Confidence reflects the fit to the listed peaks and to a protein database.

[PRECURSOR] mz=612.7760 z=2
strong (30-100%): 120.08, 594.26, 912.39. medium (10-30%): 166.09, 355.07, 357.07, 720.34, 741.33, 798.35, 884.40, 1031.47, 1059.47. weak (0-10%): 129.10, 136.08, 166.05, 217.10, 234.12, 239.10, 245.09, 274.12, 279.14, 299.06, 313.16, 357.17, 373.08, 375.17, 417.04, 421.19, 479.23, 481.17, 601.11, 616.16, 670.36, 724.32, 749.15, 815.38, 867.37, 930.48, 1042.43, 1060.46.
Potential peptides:
1. [Gln->pyro-Glu]-QPRNDFGNFF [0.99]
Monoisotopic mass: 1223.5360 Da; Mass error: +1.2 ppm; Intensity explained: 59%; Source protein: Zinc finger CCCH domain-containing protein 7A (ZC3H7A, Q8IWR0); Protein's organism: Homo sapiens; Measured neutral mass: 1223.537 Da; Residues whose order the peaks leave open: Q1-N4
Peak identities: [(912.39, "b8"), (594.26, "b5"), (741.33, "b6"), (1031.47, "a9"), (798.35, "b7"), (1059.47, "b9"), (884.40, "a8"), (166.09, "y1"), (313.16, "y2"), (479.23, "b4"), (1042.43, "b9-NH3")]

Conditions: This sample is of Homo sapiens origin. Conditions of this sample: strain: C1R.B*07:02; material: B-lymphoblastoid cells; genotype: transfected with HLA-B*07:02; treatment: uninfected; extract: HLA class I peptides immunopurified with W6/32 antibody; fraction: pool 6. Data were acquired on peptides that had not been treated with a protease. For these measurements the instrument was Q Exactive.